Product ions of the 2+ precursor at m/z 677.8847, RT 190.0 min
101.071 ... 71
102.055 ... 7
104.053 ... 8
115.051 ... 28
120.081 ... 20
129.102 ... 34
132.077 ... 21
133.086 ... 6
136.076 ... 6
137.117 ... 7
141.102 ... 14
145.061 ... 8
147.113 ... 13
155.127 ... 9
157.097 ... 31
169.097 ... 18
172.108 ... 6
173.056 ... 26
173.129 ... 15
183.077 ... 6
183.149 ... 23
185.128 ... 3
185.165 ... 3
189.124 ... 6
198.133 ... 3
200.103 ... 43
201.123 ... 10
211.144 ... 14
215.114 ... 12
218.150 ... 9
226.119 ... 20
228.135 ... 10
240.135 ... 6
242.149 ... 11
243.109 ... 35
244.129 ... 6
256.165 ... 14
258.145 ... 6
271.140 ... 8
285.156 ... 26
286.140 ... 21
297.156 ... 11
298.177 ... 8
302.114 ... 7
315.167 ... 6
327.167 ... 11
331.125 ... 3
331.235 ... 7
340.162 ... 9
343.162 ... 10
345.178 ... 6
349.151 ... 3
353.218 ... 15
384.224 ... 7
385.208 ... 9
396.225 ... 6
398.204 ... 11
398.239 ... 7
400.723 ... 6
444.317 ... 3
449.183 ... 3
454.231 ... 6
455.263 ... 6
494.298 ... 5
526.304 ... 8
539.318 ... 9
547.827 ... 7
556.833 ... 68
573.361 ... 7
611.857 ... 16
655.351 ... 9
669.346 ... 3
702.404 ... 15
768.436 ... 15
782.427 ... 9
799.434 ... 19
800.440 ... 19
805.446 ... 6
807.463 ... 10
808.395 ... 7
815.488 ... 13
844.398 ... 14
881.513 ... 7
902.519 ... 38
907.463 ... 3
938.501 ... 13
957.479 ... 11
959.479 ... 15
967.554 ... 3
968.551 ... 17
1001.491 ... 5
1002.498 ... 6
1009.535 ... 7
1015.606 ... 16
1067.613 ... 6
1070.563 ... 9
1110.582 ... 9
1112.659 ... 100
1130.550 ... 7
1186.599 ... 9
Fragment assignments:
y1 +K	147.113
y2 +A	218.150
y3 +L	331.235
y4 +L	444.317
y5 +E	573.361
y6 +E	702.404
y7 +L	815.488
y8 +S	902.519
y9 +L	1015.606
y10 +P	1112.659
y10++	556.833
b1 +(+43.01)-A	115.051
b2 +Q	243.109
b3 +P	340.162
y1-H2O	129.102
y2-NH3	201.123
y10-H2O++	547.827
y11-H2O++	611.857
a2	215.114
int. PLS	298.177
int. PLSLEE	669.346
imm(Q)	101.071
imm(E)	102.055
Sequences that fit:
- (+43.01)-AQPLSLEELLAK [0.99]
Elemental formula: C60H103N15O20
Precursor error: +3.3 ppm
Intensity explained: 39%
Backbone bonds with an ion: 11 of 11
Protein match: Probable ATP-dependent RNA helicase DDX23 (DDX23, Q9BUQ8)
Protein's organism: Homo sapiens
Precursor neutral mass: 1353.755 Da
Stretches of unproven order: none

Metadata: This sample is of Homo sapiens origin. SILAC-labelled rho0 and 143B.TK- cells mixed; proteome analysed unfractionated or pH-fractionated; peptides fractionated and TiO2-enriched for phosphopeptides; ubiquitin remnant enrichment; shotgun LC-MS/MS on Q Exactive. Sample details: material: cells; strain: 143B.TK- and its rho0 derivative (mixed); method: SILAC labelling, Q Exactive; silac mix: rho0 cells versus parental 143B.TK- cells. Digested with trypsin. The fragments were produced by HCD.